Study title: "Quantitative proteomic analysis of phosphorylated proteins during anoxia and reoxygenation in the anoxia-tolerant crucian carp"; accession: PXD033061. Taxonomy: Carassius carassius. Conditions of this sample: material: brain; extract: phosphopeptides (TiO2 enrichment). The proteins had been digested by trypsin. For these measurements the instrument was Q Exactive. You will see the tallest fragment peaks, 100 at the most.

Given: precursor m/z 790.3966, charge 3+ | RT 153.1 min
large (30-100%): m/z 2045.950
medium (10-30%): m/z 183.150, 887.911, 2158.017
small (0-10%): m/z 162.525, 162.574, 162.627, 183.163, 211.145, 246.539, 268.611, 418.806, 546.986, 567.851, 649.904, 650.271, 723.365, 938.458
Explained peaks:
mz,ion
183.150,a2
211.145,b2
723.365,y6
887.911,y15^2
2045.950,y18
Call: LPIGDVATQFFADRDLFC(cam)AGR (confidence 0.60)
Precursor neutral mass: 2368.168 Da